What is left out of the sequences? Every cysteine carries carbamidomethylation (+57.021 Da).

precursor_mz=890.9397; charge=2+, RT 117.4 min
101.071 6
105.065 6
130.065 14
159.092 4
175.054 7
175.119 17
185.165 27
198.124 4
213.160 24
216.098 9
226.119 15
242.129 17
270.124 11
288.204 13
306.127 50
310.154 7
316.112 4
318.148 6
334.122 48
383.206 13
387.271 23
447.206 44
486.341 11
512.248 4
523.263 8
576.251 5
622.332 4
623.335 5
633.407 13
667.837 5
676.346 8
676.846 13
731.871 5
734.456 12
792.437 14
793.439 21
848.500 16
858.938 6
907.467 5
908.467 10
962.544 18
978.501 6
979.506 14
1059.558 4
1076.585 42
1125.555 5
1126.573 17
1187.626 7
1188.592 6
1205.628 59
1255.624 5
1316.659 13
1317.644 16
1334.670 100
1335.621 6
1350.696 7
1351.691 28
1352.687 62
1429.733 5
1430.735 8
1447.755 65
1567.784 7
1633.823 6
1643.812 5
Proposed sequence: M(+15.99)WLEENNNTFVVIR
Conf.: 99%
PTMs: oxidation on M1 | Monoisotopic mass: 1779.8614 Da | Intensity explained: 68% | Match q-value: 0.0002 | Precursor neutral mass: 1779.865 Da | Order not shown by the fragments: none
Fragment assignments:
1334.670  y11
1447.755  y12
1205.628  y10
306.127  a2
334.122  b2
447.206  b3
1076.585  y9
185.165  int(VI-CO)
213.160  int(VI)
387.271  y3
962.544  y8
175.119  y1
848.500  y7
1317.644  y11-NH3
633.407  y5
1316.659  y11-H2O
288.204  y2
383.206  b3-CH4SO
734.456  y6
270.124  b2-CH4SO
486.341  y4
216.098  int(NT)
1430.735  y12-NH3
1187.626  y10-H2O
1633.823  y13
1188.592  y10-NH3
858.938  p-CH4SO²⁺
576.251  b4
667.837  y11²⁺
1429.733  y12-H2O
1059.558  y9-NH3
512.248  b4-CH4SO
159.092  W immonium
316.112  b2-H2O

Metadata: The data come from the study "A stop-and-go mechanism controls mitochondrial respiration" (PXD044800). The sample is from Saccharomyces cerevisiae. Sample conditions: material: mitochondria. Enzyme: trypsin. Spectra were acquired on Orbitrap Exploris 480.